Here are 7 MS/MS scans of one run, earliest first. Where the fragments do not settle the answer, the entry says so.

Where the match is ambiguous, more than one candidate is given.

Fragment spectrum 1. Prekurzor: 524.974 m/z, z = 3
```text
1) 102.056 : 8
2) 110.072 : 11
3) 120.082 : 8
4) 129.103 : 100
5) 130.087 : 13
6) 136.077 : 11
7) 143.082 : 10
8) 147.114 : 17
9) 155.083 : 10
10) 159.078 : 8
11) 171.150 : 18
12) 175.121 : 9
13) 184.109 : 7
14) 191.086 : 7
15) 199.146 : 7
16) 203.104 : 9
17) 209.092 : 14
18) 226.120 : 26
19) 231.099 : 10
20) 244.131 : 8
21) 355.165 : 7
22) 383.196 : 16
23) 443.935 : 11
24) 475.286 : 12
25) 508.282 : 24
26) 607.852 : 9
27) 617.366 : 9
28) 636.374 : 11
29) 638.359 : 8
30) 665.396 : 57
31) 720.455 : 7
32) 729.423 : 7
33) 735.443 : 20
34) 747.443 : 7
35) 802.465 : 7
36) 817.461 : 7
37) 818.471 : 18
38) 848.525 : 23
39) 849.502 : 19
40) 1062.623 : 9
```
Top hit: DKPGIDVIVKPYTK
Confidence in the match: very high
Cleavages seen: 7 of 13
Fragment assignments:
```text
1) 102.056 : 8 n/a
2) 110.072 : 11 n/a
3) 120.082 : 8 n/a
4) 129.103 : 100 y1-H2O
5) 130.087 : 13 y1-NH3
6) 136.077 : 11 imm. Y
7) 143.082 : 10 n/a
8) 147.114 : 17 y1
9) 155.083 : 10 n/a
10) 159.078 : 8 n/a
11) 171.150 : 18 n/a
12) 175.121 : 9 n/a
13) 184.109 : 7 n/a
14) 191.086 : 7 n/a
15) 199.146 : 7 n/a
16) 203.104 : 9 n/a
17) 209.092 : 14 n/a
18) 226.120 : 26 b2-H2O
19) 231.099 : 10 n/a
20) 244.131 : 8 b2
21) 355.165 : 7 n/a
22) 383.196 : 16 int. PGID
23) 443.935 : 11 y12(3+)
24) 475.286 : 12 n/a
25) 508.282 : 24 y4
26) 607.852 : 9 n/a
27) 617.366 : 9 n/a
28) 636.374 : 11 y5
29) 638.359 : 8 n/a
30) 665.396 : 57 y12(2+)
31) 720.455 : 7 n/a
32) 729.423 : 7 n/a
33) 735.443 : 20 y6
34) 747.443 : 7 n/a
35) 802.465 : 7 n/a
36) 817.461 : 7 n/a
37) 818.471 : 18 n/a
38) 848.525 : 23 y7
39) 849.502 : 19 n/a
40) 1062.623 : 9 y9
```

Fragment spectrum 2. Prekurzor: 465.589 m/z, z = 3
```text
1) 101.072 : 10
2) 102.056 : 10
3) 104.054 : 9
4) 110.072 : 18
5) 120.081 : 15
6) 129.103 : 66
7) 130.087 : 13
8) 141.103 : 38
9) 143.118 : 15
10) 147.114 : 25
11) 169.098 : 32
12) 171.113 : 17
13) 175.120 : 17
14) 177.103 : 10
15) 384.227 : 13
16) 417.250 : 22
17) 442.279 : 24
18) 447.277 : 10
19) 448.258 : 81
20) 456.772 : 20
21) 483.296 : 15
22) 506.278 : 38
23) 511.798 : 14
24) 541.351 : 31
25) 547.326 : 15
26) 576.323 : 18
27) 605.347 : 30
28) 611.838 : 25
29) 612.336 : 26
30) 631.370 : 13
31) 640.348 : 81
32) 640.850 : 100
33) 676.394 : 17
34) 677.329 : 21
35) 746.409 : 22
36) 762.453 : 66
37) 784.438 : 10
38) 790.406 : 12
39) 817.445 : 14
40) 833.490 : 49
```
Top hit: GFKSEQIVAM[Oxidation]LR
Confidence in the match: high
Cleavages seen: 4 of 11
Fragment assignments:
```text
1) 101.072 : 10 imm. Q
2) 102.056 : 10 imm. E
3) 104.054 : 9 imm. M
4) 110.072 : 18 n/a
5) 120.081 : 15 imm. F
6) 129.103 : 66 n/a
7) 130.087 : 13 n/a
8) 141.103 : 38 n/a
9) 143.118 : 15 n/a
10) 147.114 : 25 n/a
11) 169.098 : 32 n/a
12) 171.113 : 17 n/a
13) 175.120 : 17 y1
14) 177.103 : 10 a2
15) 384.227 : 13 n/a
16) 417.250 : 22 n/a
17) 442.279 : 24 y4-CH4SO
18) 447.277 : 10 n/a
19) 448.258 : 81 n/a
20) 456.772 : 20 n/a
21) 483.296 : 15 n/a
22) 506.278 : 38 y4
23) 511.798 : 14 n/a
24) 541.351 : 31 y5-CH4SO
25) 547.326 : 15 n/a
26) 576.323 : 18 n/a
27) 605.347 : 30 y5
28) 611.838 : 25 n/a
29) 612.336 : 26 n/a
30) 631.370 : 13 n/a
31) 640.348 : 81 n/a
32) 640.850 : 100 n/a
33) 676.394 : 17 n/a
34) 677.329 : 21 b6
35) 746.409 : 22 n/a
36) 762.453 : 66 n/a
37) 784.438 : 10 n/a
38) 790.406 : 12 b7
39) 817.445 : 14 n/a
40) 833.490 : 49 n/a
```

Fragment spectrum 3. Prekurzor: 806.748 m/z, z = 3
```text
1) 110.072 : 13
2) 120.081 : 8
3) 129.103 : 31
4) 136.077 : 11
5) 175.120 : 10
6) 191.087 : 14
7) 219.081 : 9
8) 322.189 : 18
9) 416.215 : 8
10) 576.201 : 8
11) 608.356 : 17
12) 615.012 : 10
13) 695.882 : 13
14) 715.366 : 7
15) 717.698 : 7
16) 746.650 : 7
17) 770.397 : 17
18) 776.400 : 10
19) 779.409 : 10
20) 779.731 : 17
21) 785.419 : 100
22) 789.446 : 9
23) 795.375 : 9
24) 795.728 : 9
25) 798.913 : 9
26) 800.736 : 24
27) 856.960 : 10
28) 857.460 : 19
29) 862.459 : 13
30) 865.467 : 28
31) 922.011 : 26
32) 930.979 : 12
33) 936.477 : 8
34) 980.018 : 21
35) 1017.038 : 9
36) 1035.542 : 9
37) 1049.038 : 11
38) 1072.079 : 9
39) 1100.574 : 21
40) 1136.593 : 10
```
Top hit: M[Oxidation]AGGQDIPIEERAGKEIREFR
Confidence in the match: high
Cleavages seen: 7 of 20
Fragment assignments:
```text
1) 110.072 : 13 n/a
2) 120.081 : 8 imm. F
3) 129.103 : 31 n/a
4) 136.077 : 11 n/a
5) 175.120 : 10 y1
6) 191.087 : 14 a2
7) 219.081 : 9 b2
8) 322.189 : 18 y2
9) 416.215 : 8 n/a
10) 576.201 : 8 b6
11) 608.356 : 17 n/a
12) 615.012 : 10 n/a
13) 695.882 : 13 y11(2+)
14) 715.366 : 7 n/a
15) 717.698 : 7 n/a
16) 746.650 : 7 n/a
17) 770.397 : 17 n/a
18) 776.400 : 10 n/a
19) 779.409 : 10 n/a
20) 779.731 : 17 n/a
21) 785.419 : 100 precursor-CH4SO(3+)
22) 789.446 : 9 n/a
23) 795.375 : 9 n/a
24) 795.728 : 9 n/a
25) 798.913 : 9 n/a
26) 800.736 : 24 precursor-H2O(3+)
27) 856.960 : 10 y14-NH3(2+)
28) 857.460 : 19 y14-NH3(2+) M+1
29) 862.459 : 13 n/a
30) 865.467 : 28 y14(2+)
31) 922.011 : 26 y15(2+)
32) 930.979 : 12 n/a
33) 936.477 : 8 n/a
34) 980.018 : 21 n/a
35) 1017.038 : 9 n/a
36) 1035.542 : 9 n/a
37) 1049.038 : 11 b19(2+)
38) 1072.079 : 9 y18(2+)
39) 1100.574 : 21 y19(2+)
40) 1136.593 : 10 n/a
```

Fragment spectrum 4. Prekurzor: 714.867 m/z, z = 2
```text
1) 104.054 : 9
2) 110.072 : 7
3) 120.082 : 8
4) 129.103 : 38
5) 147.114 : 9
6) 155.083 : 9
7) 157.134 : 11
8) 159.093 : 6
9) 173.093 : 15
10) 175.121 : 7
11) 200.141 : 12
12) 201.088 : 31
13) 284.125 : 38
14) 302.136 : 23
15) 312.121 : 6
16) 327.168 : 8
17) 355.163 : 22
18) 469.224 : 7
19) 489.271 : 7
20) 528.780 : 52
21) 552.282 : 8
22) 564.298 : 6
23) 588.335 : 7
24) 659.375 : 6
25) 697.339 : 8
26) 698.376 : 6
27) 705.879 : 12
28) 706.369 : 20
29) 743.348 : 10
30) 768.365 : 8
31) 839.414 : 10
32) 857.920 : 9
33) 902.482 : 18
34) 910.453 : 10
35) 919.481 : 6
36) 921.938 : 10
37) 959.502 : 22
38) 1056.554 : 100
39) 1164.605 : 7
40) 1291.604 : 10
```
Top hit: AETAPGWGAVEAAAK
Confidence in the match: very high
Cleavages seen: 9 of 14
Fragment assignments:
```text
1) 104.054 : 9 n/a
2) 110.072 : 7 n/a
3) 120.082 : 8 n/a
4) 129.103 : 38 y1-H2O
5) 147.114 : 9 y1
6) 155.083 : 9 int. PG
7) 157.134 : 11 n/a
8) 159.093 : 6 imm. W
9) 173.093 : 15 a2
10) 175.121 : 7 n/a
11) 200.141 : 12 y2-H2O
12) 201.088 : 31 b2
13) 284.125 : 38 b3-H2O
14) 302.136 : 23 b3
15) 312.121 : 6 n/a
16) 327.168 : 8 int. TAPG
17) 355.163 : 22 b4-H2O
18) 469.224 : 7 int. PGWGA
19) 489.271 : 7 y5
20) 528.780 : 52 y11(2+)
21) 552.282 : 8 n/a
22) 564.298 : 6 y12(2+)
23) 588.335 : 7 y6
24) 659.375 : 6 y7
25) 697.339 : 8 n/a
26) 698.376 : 6 n/a
27) 705.879 : 12 n/a
28) 706.369 : 20 n/a
29) 743.348 : 10 n/a
30) 768.365 : 8 n/a
31) 839.414 : 10 n/a
32) 857.920 : 9 n/a
33) 902.482 : 18 y9
34) 910.453 : 10 n/a
35) 919.481 : 6 n/a
36) 921.938 : 10 n/a
37) 959.502 : 22 y10
38) 1056.554 : 100 y11
39) 1164.605 : 7 n/a
40) 1291.604 : 10 n/a
```

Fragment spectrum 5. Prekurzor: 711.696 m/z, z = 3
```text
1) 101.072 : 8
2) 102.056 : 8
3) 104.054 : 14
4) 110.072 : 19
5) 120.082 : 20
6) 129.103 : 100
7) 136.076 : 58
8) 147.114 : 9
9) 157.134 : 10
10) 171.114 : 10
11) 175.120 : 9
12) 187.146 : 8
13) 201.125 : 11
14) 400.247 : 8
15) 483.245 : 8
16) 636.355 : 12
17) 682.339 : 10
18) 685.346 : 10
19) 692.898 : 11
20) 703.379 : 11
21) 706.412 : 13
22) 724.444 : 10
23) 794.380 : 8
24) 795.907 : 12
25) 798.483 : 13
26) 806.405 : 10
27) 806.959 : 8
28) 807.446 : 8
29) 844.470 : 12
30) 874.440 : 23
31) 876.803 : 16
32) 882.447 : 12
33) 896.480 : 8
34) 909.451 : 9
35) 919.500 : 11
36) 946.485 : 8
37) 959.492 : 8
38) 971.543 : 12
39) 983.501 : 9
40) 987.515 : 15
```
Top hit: KIGFTPDDIYTSLEM[Oxidation]KMK
Confidence in the match: low
Also possible: KIGFTPDDIYTSLEMKM[Oxidation]K (very low)
The peaks do not settle the modification site.
Fragment assignments (top candidate):
```text
1) 101.072 : 8 n/a
2) 102.056 : 8 imm. E
3) 104.054 : 14 imm. M
4) 110.072 : 19 n/a
5) 120.082 : 20 imm. F
6) 129.103 : 100 y1-H2O
7) 136.076 : 58 imm. Y
8) 147.114 : 9 y1
9) 157.134 : 10 n/a
10) 171.114 : 10 n/a
11) 175.120 : 9 n/a
12) 187.146 : 8 n/a
13) 201.125 : 11 n/a
14) 400.247 : 8 n/a
15) 483.245 : 8 y8-H2O(2+)
16) 636.355 : 12 n/a
17) 682.339 : 10 y5
18) 685.346 : 10 n/a
19) 692.898 : 11 n/a
20) 703.379 : 11 n/a
21) 706.412 : 13 n/a
22) 724.444 : 10 n/a
23) 794.380 : 8 n/a
24) 795.907 : 12 n/a
25) 798.483 : 13 n/a
26) 806.405 : 10 n/a
27) 806.959 : 8 n/a
28) 807.446 : 8 n/a
29) 844.470 : 12 n/a
30) 874.440 : 23 b8
31) 876.803 : 16 n/a
32) 882.447 : 12 y7
33) 896.480 : 8 n/a
34) 909.451 : 9 n/a
35) 919.500 : 11 y8-CH4SO
36) 946.485 : 8 n/a
37) 959.492 : 8 n/a
38) 971.543 : 12 n/a
39) 983.501 : 9 y8
40) 987.515 : 15 b9
```

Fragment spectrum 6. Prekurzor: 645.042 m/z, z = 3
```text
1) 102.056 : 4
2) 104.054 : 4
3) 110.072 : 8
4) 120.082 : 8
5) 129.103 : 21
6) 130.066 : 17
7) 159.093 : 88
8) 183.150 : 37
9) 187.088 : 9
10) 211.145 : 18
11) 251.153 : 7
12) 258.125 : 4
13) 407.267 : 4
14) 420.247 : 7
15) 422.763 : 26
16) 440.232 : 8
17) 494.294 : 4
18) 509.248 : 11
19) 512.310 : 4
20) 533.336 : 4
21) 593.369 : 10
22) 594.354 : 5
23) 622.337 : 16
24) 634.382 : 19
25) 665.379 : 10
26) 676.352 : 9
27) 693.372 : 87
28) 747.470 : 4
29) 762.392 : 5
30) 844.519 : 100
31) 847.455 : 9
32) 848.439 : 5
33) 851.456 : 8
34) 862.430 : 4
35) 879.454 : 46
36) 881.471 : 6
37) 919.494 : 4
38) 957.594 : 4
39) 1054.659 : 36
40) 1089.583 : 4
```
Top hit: HLSNGLAWPIPITLSVSK
Confidence in the match: very high
Cleavages seen: 11 of 17
Fragment assignments:
```text
1) 102.056 : 4 n/a
2) 104.054 : 4 n/a
3) 110.072 : 8 imm. H
4) 120.082 : 8 n/a
5) 129.103 : 21 y1-H2O
6) 130.066 : 17 n/a
7) 159.093 : 88 imm. W
8) 183.150 : 37 int. PI-CO
9) 187.088 : 9 n/a
10) 211.145 : 18 int. PI
11) 251.153 : 7 b2
12) 258.125 : 4 int. AW
13) 407.267 : 4 n/a
14) 420.247 : 7 y4
15) 422.763 : 26 y8(2+)
16) 440.232 : 8 b8(2+)
17) 494.294 : 4 n/a
18) 509.248 : 11 b5
19) 512.310 : 4 int. PITLS
20) 533.336 : 4 y5
21) 593.369 : 10 n/a
22) 594.354 : 5 n/a
23) 622.337 : 16 b6
24) 634.382 : 19 y6
25) 665.379 : 10 a7
26) 676.352 : 9 b7-NH3
27) 693.372 : 87 b7
28) 747.470 : 4 y7
29) 762.392 : 5 n/a
30) 844.519 : 100 y8
31) 847.455 : 9 n/a
32) 848.439 : 5 n/a
33) 851.456 : 8 a8
34) 862.430 : 4 b8-NH3
35) 879.454 : 46 b8
36) 881.471 : 6 n/a
37) 919.494 : 4 n/a
38) 957.594 : 4 y9
39) 1054.659 : 36 y10
40) 1089.583 : 4 b10
```

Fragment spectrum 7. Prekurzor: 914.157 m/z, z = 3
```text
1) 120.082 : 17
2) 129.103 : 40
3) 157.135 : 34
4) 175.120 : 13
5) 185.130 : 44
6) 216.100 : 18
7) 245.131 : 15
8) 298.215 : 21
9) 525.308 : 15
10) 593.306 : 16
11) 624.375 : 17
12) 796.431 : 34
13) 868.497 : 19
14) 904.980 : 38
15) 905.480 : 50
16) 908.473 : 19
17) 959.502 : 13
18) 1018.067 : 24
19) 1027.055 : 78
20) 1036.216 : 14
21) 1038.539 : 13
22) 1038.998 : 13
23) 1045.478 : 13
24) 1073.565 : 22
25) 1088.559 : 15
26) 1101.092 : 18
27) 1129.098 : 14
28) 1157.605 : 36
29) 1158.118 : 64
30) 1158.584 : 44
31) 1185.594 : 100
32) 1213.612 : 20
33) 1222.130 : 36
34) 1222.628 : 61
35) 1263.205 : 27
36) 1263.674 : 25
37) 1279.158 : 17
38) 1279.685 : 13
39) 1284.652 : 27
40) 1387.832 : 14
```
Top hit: ALLEGGFPFPEGLKVPEYPANLPER
Confidence in the match: very high
Cleavages seen: 13 of 24
Fragment assignments:
```text
1) 120.082 : 17 imm. F
2) 129.103 : 40 n/a
3) 157.135 : 34 a2
4) 175.120 : 13 y1
5) 185.130 : 44 b2
6) 216.100 : 18 n/a
7) 245.131 : 15 int. FP
8) 298.215 : 21 b3
9) 525.308 : 15 int. PEGLK
10) 593.306 : 16 y10(2+)
11) 624.375 : 17 int. PEGLKV
12) 796.431 : 34 y7
13) 868.497 : 19 n/a
14) 904.980 : 38 y16(2+)
15) 905.480 : 50 y16(2+) M+1
16) 908.473 : 19 precursor-NH3(3+)
17) 959.502 : 13 y8
18) 1018.067 : 24 n/a
19) 1027.055 : 78 y18(2+)
20) 1036.216 : 14 n/a
21) 1038.539 : 13 n/a
22) 1038.998 : 13 n/a
23) 1045.478 : 13 n/a
24) 1073.565 : 22 n/a
25) 1088.559 : 15 y9
26) 1101.092 : 18 n/a
27) 1129.098 : 14 y20(2+)
28) 1157.605 : 36 y21(2+)
29) 1158.118 : 64 n/a
30) 1158.584 : 44 b11
31) 1185.594 : 100 y10
32) 1213.612 : 20 y22-NH3(2+)
33) 1222.130 : 36 y22(2+)
34) 1222.628 : 61 y22(2+) M+1
35) 1263.205 : 27 n/a
36) 1263.674 : 25 n/a
37) 1279.158 : 17 n/a
38) 1279.685 : 13 n/a
39) 1284.652 : 27 y11
40) 1387.832 : 14 n/a
```

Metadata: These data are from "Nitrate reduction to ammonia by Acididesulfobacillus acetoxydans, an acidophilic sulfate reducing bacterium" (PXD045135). Source species: Acididesulfobacillus acetoxydans. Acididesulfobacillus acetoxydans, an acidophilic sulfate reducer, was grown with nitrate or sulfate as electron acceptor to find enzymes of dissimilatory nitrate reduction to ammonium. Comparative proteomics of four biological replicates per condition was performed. Sample conditions: strain: DSM 29876; material: cells; medium: anoxic basal medium with glycerol and yeast extract; time: mid-exponential phase; treatment: sulfate as electron acceptor (20 mM sulfate). Peptides were produced with trypsin as the protease. The spectra come from Orbitrap Exploris 480, and fragmentation was by HCD.